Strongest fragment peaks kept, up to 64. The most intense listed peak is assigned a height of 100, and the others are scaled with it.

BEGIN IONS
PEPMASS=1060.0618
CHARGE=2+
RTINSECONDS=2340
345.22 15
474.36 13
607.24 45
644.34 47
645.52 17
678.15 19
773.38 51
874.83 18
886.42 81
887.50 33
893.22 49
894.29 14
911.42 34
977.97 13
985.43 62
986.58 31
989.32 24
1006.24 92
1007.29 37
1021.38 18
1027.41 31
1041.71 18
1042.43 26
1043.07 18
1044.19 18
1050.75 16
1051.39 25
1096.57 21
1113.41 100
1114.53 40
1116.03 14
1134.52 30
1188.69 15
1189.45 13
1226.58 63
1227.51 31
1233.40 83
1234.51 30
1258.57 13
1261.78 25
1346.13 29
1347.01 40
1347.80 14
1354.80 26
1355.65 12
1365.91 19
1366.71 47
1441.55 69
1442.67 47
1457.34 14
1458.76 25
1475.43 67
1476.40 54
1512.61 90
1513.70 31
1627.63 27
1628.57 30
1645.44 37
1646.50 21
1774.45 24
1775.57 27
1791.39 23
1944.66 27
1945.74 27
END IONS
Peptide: AKEYDASQIQVLEGLEAVR (confident, 99%)
Modified residues: none
Calculated monoisotopic mass: 2118.0957 Da
Error: +6.3 ppm
Matched intensity: 74%
Bonds covered: 12 of 18
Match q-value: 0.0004
Protein match: DNA gyrase subunit B (gyrB, A0A2T5IIJ3)
Protein positions: 12-30
Species: Trichococcus patagoniensis
Neutral mass: 2118.109 Da
Stretches of unproven order: A1-D5, G14-L15, A17-V18
Matched peaks:
- y3+, 345.22
- y6+, 644.34
- y7+, 773.38
- y8+, 886.42
- y9+, 985.43
- y10+, 1113.41
- y11+, 1226.58
- y12+, 1354.80
- y13+, 1441.55
- y14+, 1512.61
- b5+, 607.24
- b6+, 678.15
- b8+, 893.22
- b9+, 1006.24
- b10+, 1134.52
- b11+, 1233.40
- b13+, 1475.43
- b15+, 1645.44
- b18+, 1944.66
- y10-NH3+, 1096.57
- b9-NH3+, 989.32
- b15-NH3+, 1628.57
- y15+ or b15-H2O+, 1627.63
- p-H2O++, 1050.75
- y6+ isotope, 645.52
- y8+ isotope, 887.50
- b8+ isotope, 894.29
- y9+ isotope, 986.58
- b9+ isotope, 1007.29
- y10+ isotope, 1114.53
- y11+ isotope, 1227.51
- b11+ isotope, 1234.51
- y12+ isotope, 1355.65
- y13+ isotope, 1442.67
- b13+ isotope, 1476.40
- y14+ isotope, 1513.70
- b15+ isotope, 1646.50
- b18+ isotope, 1945.74

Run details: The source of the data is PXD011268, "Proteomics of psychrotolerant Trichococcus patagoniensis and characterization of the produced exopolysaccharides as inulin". Biological source: Trichococcus patagoniensis. Sample details: strain: DSM 18806T; material: cells; treatment: growth at 0 °C; extract: French press lysate, in-gel tryptic digest; fraction: gel slice b. Protease for the digest: trypsin. For these measurements the instrument was LTQ Orbitrap and fragmentation was done by CID. Expect fragment mass errors of up to 0.5 m/z.